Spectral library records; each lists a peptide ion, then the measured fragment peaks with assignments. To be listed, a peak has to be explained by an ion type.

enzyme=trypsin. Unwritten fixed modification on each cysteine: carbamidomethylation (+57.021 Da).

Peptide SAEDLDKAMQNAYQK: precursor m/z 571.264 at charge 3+
406.6985	5	b(8)-H2O++
420.2225	3	y(3)-H2O
438.2240	11	y(3)
473.1866	3	internal EDLD
532.7635	3	y(9)-NH3++
536.2451	3	b(10)-H2O++
545.2426	2	b(10)++
565.2548	11	precursor-H2O+++
598.7844	23	y(10)++
606.2852	3	y(5)-NH3
623.3038	8	y(5)
631.2483	3	b(6)
646.8163	2	y(11)-NH3++
655.3288	17	y(11)++
751.3663	12	y(6)
759.3412	3	b(7)
882.4116	4	y(7)
953.4354	4	y(8)
1424.6848	45	y(12)
1535.7137	17	y(13)-H2O
1553.7168	100	y(13)
Match confidence: 0.99

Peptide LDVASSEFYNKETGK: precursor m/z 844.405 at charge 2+
305.1770	4	y(3)
328.1839	3	b(3)
399.2170	4	b(4)
555.2786	1	b(6)-H2O
676.3530	4	y(6)
680.8139	4	y(12)++
702.3234	1	b(7)
787.8646	1	y(14)++
835.3948	2	precursor-H2O++
986.5035	1	y(8)
1289.5970	4	y(11)
1459.6981	10	y(13)
1687.8088	100	precursor
Match confidence: 0.99